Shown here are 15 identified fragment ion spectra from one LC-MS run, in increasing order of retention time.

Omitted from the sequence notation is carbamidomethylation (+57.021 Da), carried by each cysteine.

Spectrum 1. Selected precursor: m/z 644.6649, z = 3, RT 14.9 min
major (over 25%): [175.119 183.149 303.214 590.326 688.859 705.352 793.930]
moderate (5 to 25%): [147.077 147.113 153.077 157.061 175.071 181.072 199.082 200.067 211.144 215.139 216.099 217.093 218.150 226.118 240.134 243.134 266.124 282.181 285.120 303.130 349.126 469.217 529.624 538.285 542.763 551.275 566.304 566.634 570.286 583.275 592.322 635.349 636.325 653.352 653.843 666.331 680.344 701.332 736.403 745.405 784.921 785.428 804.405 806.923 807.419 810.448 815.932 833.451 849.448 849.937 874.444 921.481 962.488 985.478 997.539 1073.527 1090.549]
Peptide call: [+43.0058]-SSQPLASKQEKDGTEKR, 99%
From protein: High mobility group protein HMG-I/HMG-Y (HMGA1, P17096)
Peak identities: 175.119 y1, 183.149 PL-CO internal, 200.067 b2-H2O, 211.144 PL internal, 216.099 SQ internal, 226.118 QP internal, 282.181 PLA internal, 303.214 y2, 529.624 y14+++, 590.326 y5, 680.344 y12-NH3++, 688.859 y12++, 705.352 y6, 736.403 y13-H2O++, 745.405 y13++, 784.921 y14-H2O++, 785.428 y14-H2O++ isotope, 793.930 y14++, 833.451 y7, 849.448 y15-NH3++, 962.488 y8, 1073.527 y9-NH3, 1090.549 y9

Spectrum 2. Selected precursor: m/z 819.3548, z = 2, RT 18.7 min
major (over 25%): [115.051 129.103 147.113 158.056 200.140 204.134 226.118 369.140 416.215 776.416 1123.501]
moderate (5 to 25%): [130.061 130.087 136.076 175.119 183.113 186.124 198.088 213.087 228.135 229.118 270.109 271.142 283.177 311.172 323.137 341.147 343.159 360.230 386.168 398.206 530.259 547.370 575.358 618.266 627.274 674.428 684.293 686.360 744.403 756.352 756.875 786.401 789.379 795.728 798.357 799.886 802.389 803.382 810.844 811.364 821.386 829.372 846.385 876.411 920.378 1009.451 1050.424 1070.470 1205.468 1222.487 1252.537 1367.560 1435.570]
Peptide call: [+43.0058]-NLDENYCRNPDGK, 99%
From protein: Plasminogen (PLG, P00747)
Peak identities: 129.103 y1-H2O, 130.061 a1, 130.087 y1-NH3, 136.076 immonium Y, 147.113 y1, 158.056 b1, 186.124 y2-H2O, 204.134 y2, 213.087 PD internal, 229.118 LD internal, 270.109 PDG internal, 271.142 b2, 369.140 b3-NH3, 386.168 b3, 398.206 y4-H2O, 416.215 y4, 530.259 y5, 618.266 y10-NH3++, 684.293 y11++, 686.360 y6, 810.844 parent-NH3++, 829.372 y7-NH3, 846.385 y7, 1009.451 y8, 1123.501 y9, 1205.468 b9-NH3, 1222.487 b9, 1252.537 y10, 1367.560 y11

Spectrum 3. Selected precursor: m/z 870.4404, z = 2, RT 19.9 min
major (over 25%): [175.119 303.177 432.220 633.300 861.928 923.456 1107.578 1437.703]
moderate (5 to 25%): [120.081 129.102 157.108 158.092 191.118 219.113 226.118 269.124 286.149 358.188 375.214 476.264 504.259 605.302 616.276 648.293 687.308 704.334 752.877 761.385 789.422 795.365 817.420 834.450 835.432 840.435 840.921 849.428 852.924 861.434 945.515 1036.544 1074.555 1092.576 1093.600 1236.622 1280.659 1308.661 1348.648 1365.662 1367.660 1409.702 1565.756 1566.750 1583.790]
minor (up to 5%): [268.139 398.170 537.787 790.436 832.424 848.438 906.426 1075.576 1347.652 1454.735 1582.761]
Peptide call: AFREEAIKFSEEQR, 99%
From protein: X-ray repair cross-complementing protein 5 (XRCC5, P13010)
Peak identities: 120.081 immonium F, 157.108 y1-H2O, 158.092 y1-NH3, 175.119 y1, 191.118 a2, 219.113 b2, 286.149 y2-NH3, 303.177 y2, 358.188 b3-NH3, 375.214 b3, 432.220 y3, 476.264 a4, 504.259 b4, 537.787 b9-H2O++, 605.302 a5, 616.276 b5-NH3, 633.300 b5, 648.293 y5, 687.308 b6-NH3, 704.334 b6, 752.877 y12-NH3++, 761.385 y12++, 789.422 a7, 795.365 y6, 817.420 b7, 861.434 parent-H2O++, 861.928 parent-NH3++, 906.426 y7-NH3, 923.456 y7, 945.515 b8, 1036.544 y8, 1092.576 b9, 1107.578 y9, 1236.622 y10, 1280.659 a11, 1308.661 b11, 1347.652 y11-H2O, 1348.648 y11-NH3, 1365.662 y11, 1409.702 a12, 1437.703 b12, 1565.756 b13, 1566.750 b13 isotope

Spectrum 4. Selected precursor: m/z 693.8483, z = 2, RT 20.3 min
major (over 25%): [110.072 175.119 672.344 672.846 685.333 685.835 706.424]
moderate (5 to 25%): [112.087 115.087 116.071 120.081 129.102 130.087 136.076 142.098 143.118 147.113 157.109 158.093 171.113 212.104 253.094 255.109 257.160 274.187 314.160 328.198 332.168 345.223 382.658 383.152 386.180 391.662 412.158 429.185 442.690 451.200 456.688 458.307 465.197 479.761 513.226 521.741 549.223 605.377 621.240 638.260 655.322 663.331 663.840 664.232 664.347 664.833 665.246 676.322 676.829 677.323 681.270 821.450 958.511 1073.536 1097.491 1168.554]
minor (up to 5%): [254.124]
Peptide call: [+43.0058]-NRDHDTFLAVR, 99%
From protein: Vesicular integral-membrane protein VIP36 (LMAN2, Q12907)
Peak identities: 110.072 immonium H, 112.087 immonium R-NH3, 120.081 immonium F, 143.118 AV-CO internal, 157.109 y1-H2O, 158.093 y1-NH3, 171.113 AV internal, 175.119 y1, 253.094 DH internal, 257.160 y2-NH3, 274.187 y2, 314.160 b2, 328.198 y3-NH3, 345.223 y3, 382.658 b6-H2O++, 383.152 b6-NH3++, 391.662 b6++, 412.158 b3-NH3, 429.185 b3, 456.688 b7-NH3++, 458.307 y4, 465.197 b7++, 479.761 y8++, 513.226 b8-NH3++, 521.741 b8++, 605.377 y5, 681.270 b5, 685.333 parent-NH3++, 685.835 parent-NH3++ isotope, 706.424 y6, 821.450 y7, 958.511 y8, 1073.536 y9

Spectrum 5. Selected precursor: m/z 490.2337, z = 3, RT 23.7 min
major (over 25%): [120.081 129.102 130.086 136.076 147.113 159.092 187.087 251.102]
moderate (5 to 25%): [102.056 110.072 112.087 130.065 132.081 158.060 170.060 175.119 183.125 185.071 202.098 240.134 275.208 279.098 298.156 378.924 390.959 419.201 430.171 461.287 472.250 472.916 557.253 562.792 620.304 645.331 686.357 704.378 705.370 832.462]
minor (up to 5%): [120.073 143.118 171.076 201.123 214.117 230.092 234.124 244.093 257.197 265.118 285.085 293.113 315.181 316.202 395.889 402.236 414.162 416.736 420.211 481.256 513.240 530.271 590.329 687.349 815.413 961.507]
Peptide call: [+43.0058]-WDYEKNEWKK, 99%
From protein: Cytochrome c oxidase subunit 4 isoform 1, mitochondrial (COX4I1, P13073)
Peak identities: 102.056 immonium E, 129.102 y1-H2O, 130.086 y1-NH3, 136.076 immonium Y, 147.113 y1, 159.092 immonium W, 202.098 a1, 230.092 b1, 257.197 y2-H2O, 275.208 y2, 416.736 y6++, 430.171 NEW internal, 461.287 y3, 472.250 y7-H2O++, 481.256 y7++, 562.792 y8++, 590.329 y4, 620.304 y9++, 686.357 y5-H2O, 687.349 y5-NH3, 704.378 y5, 832.462 y6, 961.507 y7

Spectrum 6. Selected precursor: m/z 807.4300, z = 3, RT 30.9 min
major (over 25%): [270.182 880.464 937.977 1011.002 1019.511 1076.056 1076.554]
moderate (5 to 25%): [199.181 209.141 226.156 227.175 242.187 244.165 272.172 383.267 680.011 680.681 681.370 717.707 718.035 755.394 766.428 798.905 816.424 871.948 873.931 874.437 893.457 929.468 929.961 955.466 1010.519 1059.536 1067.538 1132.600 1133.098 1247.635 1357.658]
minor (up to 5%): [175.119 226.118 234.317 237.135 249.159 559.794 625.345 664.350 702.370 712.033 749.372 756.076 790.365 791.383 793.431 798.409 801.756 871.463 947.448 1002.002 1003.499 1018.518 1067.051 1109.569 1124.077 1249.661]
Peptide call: [+43.0058]-LLIYDNNKRPSGIPDRFSGSK, 99%
From protein: Immunoglobulin lambda variable 1-51 (IGLV1-51, P01701)
Peak identities: 199.181 LI-CO internal, 227.175 LI internal, 242.187 a2, 270.182 b2, 383.267 b3, 664.350 y6-NH3, 680.011 y18+++, 681.370 y6, 702.370 y13++, 717.707 y19+++, 766.428 y14++, 801.756 parent-NH3+++, 871.463 y16-H2O++, 871.948 y16-NH3++, 880.464 y16++, 893.457 y8, 929.468 y17-NH3++, 937.977 y17++, 1010.519 y18-H2O++, 1011.002 y18-NH3++, 1019.511 y18++, 1067.051 y19-H2O++, 1067.538 y19-NH3++, 1076.056 y19++, 1076.554 y19++ isotope, 1124.077 y20-NH3++, 1132.600 y20++, 1133.098 y20++ isotope, 1247.635 y12

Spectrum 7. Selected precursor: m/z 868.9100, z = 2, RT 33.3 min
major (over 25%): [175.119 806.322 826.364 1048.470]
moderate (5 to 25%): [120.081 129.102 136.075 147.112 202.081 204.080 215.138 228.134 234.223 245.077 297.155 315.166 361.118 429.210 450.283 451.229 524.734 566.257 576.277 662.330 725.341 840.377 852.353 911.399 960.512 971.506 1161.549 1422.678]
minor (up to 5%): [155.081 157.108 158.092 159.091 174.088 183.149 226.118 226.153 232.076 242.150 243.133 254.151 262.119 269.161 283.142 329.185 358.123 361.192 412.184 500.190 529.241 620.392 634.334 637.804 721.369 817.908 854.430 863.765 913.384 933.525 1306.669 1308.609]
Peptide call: [+43.0058]-GTINFLHADCDKFR, 99%
From protein: Endoplasmic reticulum resident protein 44 (ERP44, Q9BS26)
Peak identities: 120.081 immonium F, 157.108 y1-H2O, 158.092 y1-NH3, 174.088 a2, 175.119 y1, 202.081 b2, 215.138 TI internal, 228.134 IN internal, 262.119 NF internal, 297.155 b3-H2O, 315.166 b3, 329.185 TIN internal, 412.184 b4-NH3, 429.210 b4, 450.283 y3, 524.734 y8++, 576.277 b5, 725.341 y5, 840.377 y6, 911.399 y7, 1048.470 y8, 1161.549 y9, 1308.609 y10, 1422.678 y11

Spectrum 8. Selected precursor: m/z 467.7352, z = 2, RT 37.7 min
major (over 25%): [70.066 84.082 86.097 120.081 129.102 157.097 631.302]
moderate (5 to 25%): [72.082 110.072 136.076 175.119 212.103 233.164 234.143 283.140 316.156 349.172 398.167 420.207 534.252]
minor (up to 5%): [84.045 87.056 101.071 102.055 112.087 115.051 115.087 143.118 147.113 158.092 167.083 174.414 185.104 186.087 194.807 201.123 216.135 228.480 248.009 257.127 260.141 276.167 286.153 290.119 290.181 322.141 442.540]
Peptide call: [+43.0058]-LFPNADSK, 99%
From protein: Mitogen-activated protein kinase 1 (MAPK1, P28482)
Peak identities: 70.066 immonium P, 84.082 immonium K-NH3, 86.097 immonium L/I, 87.056 immonium N, 120.081 immonium F, 129.102 a1, 147.113 y1, 157.097 b1, 158.092 NA-CO internal, 186.087 NA internal, 212.103 PN internal, 216.135 y2-H2O, 234.143 y2, 276.167 a2, 283.140 PNA internal, 286.153 b2-H2O, 316.156 y6++, 349.172 y3, 398.167 PNAD internal, 420.207 y4, 534.252 y5, 631.302 y6

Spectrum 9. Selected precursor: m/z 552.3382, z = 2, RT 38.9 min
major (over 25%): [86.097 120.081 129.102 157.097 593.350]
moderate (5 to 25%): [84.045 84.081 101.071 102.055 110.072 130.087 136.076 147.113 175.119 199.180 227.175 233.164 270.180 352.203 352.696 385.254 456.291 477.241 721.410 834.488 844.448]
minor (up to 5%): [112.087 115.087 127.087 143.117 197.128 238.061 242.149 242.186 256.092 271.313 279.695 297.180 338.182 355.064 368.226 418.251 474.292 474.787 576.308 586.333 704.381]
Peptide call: [+43.0058]-LLLQHAPLR, 99%
From protein: Testis-expressed protein 10 (TEX10, Q9NXF1)
Peak identities: 84.045 immonium Q-NH3, 86.097 immonium L/I, 101.071 immonium Q, 110.072 immonium H, 112.087 immonium R-NH3, 129.102 a1, 157.097 b1, 175.119 y1, 199.180 LL-CO internal, 227.175 LL internal, 242.149 LQ internal, 242.186 a2, 270.180 b2, 297.180 y5++, 352.696 y6-NH3++, 368.226 y3-NH3, 385.254 y3, 456.291 y4, 474.292 y8++, 593.350 y5, 704.381 y6-NH3, 721.410 y6, 834.488 y7

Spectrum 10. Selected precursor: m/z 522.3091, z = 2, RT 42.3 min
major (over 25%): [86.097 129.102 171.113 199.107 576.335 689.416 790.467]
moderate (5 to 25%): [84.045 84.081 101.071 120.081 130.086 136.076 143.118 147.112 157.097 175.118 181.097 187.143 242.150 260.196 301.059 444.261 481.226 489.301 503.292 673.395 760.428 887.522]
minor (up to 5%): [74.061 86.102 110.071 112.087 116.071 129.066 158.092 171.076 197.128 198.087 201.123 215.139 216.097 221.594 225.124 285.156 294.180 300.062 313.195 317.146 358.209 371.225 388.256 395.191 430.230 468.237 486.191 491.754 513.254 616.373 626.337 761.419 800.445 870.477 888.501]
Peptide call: [+43.0058]-IPTISTQLK, 99%
From protein: Vinculin (VCL, P18206)
Peak identities: 74.061 immonium T, 84.045 immonium Q-NH3, 84.081 immonium K-NH3, 86.097 immonium L/I, 101.071 immonium Q, 129.102 a1, 130.086 y1-NH3, 147.112 y1, 157.097 b1, 171.113 PT-CO internal, 181.097 PT-H2O internal, 187.143 TI-CO internal, 197.128 TI-H2O internal, 199.107 PT internal, 201.123 IS internal, 215.139 TI internal, 242.150 QL internal, 260.196 y2, 317.146 STQ internal, 371.225 y3-NH3, 388.256 y3, 430.230 ISTQ internal, 444.261 y8++, 489.301 y4, 576.335 y5, 689.416 y6, 790.467 y7, 887.522 y8

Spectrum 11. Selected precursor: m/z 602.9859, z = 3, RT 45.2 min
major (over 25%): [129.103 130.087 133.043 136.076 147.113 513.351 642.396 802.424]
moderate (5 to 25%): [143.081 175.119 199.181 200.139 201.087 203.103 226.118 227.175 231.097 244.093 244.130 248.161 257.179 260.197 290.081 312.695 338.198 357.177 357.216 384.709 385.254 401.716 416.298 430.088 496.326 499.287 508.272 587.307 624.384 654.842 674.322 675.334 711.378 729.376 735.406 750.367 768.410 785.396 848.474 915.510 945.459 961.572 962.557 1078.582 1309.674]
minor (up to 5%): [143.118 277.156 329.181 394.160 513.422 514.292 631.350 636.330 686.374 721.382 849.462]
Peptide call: [+43.0058]-VDKITEYLCEPLRK, 99%
Peak identities: 129.103 y1-H2O, 130.087 y1-NH3, 133.043 immonium C(cam), 136.076 immonium Y, 143.081 b1, 147.113 y1, 200.139 y3-NH3++, 203.103 TE-CO internal, 231.097 TE internal, 244.130 DK internal, 257.179 y4++, 277.156 YL internal, 290.081 CE internal, 312.695 y5-H2O++, 357.216 DKI internal, 394.160 TEY internal, 401.716 y6++, 416.298 y3, 496.326 y4-NH3, 499.287 b4, 513.351 y4, 624.384 y5-H2O, 642.396 y5, 654.842 y10++, 711.378 y11++, 729.376 b6, 785.396 y6-NH3, 802.424 y6, 915.510 y7, 1078.582 y8

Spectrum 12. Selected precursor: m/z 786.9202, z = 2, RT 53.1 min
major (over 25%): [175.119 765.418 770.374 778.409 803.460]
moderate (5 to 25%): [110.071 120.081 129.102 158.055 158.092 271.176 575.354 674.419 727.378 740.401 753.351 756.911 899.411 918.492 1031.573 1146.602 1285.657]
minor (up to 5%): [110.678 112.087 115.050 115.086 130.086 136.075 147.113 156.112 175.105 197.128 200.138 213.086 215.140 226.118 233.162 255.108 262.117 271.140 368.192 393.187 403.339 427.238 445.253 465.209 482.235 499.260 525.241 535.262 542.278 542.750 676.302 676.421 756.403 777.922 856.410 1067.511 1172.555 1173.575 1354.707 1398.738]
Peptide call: [+43.0058]-NLRDIDEVSSLLR, 99%
From protein: T-complex protein 1 subunit theta (CCT8, P50990)
Peak identities: 112.087 immonium R-NH3, 158.055 b1, 158.092 y1-NH3, 175.119 y1, 271.140 b2, 271.176 y2-NH3, 427.238 b3, 525.241 b4-NH3, 542.278 b4, 575.354 y5, 674.419 y6, 753.351 b6-NH3, 770.374 b6, 777.922 parent-H2O++, 778.409 parent-NH3++, 803.460 y7, 899.411 b7, 918.492 y8, 1031.573 y9, 1067.511 b9-H2O, 1146.602 y10, 1172.555 b10, 1285.657 b11, 1398.738 b12

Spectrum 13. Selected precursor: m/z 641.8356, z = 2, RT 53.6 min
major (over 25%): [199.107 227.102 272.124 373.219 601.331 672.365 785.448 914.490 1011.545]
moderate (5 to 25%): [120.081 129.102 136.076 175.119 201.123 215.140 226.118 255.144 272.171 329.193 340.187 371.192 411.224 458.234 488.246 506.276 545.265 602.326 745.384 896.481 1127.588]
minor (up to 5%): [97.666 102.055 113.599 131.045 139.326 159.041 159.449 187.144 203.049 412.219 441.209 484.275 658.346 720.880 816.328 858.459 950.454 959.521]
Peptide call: [+43.0058]-DLPELALDTPR, 99%
From protein: Programmed cell death protein 4 (PDCD4, Q53EL6)
Peak identities: 102.055 immonium E, 131.045 a1, 159.041 b1, 175.119 y1, 199.107 TP internal, 227.102 PE internal, 255.144 y2-NH3, 272.124 b2, 272.171 y2, 340.187 LPE internal, 373.219 y3, 411.224 PELA internal, 488.246 y4, 506.276 y9++, 601.331 y5, 672.365 y6, 785.448 y7, 896.481 y8-H2O, 914.490 y8, 1011.545 y9

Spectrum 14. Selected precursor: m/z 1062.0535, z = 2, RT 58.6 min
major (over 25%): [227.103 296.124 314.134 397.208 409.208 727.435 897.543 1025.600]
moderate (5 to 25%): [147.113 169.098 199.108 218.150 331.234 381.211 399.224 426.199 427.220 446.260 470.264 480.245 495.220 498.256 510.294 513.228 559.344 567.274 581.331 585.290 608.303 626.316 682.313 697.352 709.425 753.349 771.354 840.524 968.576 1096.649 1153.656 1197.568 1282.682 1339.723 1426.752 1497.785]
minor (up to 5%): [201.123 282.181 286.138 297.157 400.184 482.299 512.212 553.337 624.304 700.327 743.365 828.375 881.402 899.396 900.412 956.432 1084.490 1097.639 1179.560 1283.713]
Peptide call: [+43.0058]-GVPESLASGEGAGAGLPALDLAK, 99%
From protein: Putative hydrolase DDAH2 (DDAH2, O95865)
Peak identities: 147.113 y1, 169.098 PA internal, 199.108 PE-CO internal, 201.123 y2-NH3, 218.150 y2, 227.103 PE internal, 282.181 LPA internal, 296.124 PES-H2O internal, 297.157 b3, 314.134 PES internal, 331.234 y3, 397.208 PALD internal, 426.199 b4, 427.220 PESL internal, 446.260 y4, 495.220 b5-H2O, 498.256 PESLA internal, 510.294 PALDL internal, 513.228 b5, 559.344 y5, 581.331 PALDLA internal, 585.290 PESLAS internal, 608.303 b6-H2O, 626.316 b6, 697.352 b7, 709.425 y7-H2O, 727.435 y7, 840.524 y8, 897.543 y9, 968.576 y10, 1025.600 y11, 1153.656 y13, 1339.723 y15, 1426.752 y16, 1497.785 y17

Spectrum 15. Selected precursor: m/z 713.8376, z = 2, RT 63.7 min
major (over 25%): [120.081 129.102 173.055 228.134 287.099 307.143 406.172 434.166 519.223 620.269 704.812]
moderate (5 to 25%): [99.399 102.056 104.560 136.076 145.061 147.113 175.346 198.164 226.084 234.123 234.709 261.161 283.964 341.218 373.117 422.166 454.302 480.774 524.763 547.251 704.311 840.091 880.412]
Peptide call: [+43.0058]-ENFLFLTPDCK, 99%
From protein: Kininogen-1 (KNG1, P01042)
Peak identities: 102.056 immonium E, 120.081 immonium F, 129.102 y1-H2O, 145.061 a1, 147.113 y1, 173.055 b1, 261.161 FL internal, 287.099 b2, 307.143 y2, 373.117 PDC internal, 406.172 a3, 422.166 y3, 434.166 b3, 519.223 y4, 547.251 b4, 620.269 y5

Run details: The sample is from Homo sapiens. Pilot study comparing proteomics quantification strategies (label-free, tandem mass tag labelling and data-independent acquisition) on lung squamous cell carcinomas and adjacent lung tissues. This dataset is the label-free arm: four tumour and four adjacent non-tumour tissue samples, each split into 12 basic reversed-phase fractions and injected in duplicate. The sample: material: lung tissue; clinical group: lung squamous cell carcinoma tumor; method: label-free LC-MS/MS, Q Exactive, basic reversed-phase fractionation; fraction: bRPLC fraction 09. The proteins were cleaved with trypsin. Ions fragmented via HCD.